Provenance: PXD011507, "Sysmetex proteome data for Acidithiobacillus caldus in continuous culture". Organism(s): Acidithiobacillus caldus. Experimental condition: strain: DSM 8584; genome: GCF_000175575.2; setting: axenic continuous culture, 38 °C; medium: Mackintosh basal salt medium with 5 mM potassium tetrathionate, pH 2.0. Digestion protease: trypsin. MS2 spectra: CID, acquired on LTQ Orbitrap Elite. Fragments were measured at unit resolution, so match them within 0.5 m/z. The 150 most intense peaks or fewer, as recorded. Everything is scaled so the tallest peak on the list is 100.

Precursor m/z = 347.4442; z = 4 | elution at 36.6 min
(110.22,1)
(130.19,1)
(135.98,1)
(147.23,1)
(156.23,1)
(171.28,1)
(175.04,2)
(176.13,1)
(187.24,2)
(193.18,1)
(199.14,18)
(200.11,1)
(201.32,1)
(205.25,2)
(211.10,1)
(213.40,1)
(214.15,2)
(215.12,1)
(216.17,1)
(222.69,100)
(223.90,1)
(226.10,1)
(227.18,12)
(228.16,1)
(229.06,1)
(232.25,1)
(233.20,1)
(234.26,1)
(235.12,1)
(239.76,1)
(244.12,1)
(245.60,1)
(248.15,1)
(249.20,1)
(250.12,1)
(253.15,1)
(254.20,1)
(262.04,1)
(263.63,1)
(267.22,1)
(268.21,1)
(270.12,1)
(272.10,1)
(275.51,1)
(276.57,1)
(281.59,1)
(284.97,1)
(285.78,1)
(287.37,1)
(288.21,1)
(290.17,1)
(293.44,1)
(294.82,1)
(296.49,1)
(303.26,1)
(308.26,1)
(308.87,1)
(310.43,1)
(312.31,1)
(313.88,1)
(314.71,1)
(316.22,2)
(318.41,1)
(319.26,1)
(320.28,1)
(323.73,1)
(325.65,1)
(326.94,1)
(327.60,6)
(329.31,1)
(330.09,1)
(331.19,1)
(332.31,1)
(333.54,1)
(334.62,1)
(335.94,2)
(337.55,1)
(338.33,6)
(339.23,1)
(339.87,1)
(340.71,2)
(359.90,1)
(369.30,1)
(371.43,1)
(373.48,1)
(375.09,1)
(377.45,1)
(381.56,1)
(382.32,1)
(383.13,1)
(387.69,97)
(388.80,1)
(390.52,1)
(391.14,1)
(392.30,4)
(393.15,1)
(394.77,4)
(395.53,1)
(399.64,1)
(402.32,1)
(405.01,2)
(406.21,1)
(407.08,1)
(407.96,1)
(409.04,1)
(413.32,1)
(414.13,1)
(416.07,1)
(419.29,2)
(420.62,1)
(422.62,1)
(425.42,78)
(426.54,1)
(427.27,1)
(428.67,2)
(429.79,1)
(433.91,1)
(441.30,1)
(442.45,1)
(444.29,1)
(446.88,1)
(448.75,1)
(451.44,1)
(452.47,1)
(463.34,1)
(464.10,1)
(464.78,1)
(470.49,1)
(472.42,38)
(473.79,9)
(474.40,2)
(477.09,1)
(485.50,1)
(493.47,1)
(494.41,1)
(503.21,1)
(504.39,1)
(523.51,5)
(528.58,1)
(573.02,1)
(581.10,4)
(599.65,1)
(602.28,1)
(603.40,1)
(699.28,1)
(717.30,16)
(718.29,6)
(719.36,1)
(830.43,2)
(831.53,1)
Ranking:
1. IIDVYHSDLRR [firm]
Molecular formula: C61H99N19O18
Monoisotopic mass: 1385.7415 Da
Error: +4.4 ppm
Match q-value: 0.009
Measured neutral mass: 1385.748 Da
What each peak is:
175.04  y_1
199.14  a_2
222.69  y_3++
227.18  b_2
387.69  y_9+++
392.30  y_6++
425.42  y_10+++
472.42  b_8++
473.79  y_7++
523.51  y_8++
581.10  y_9++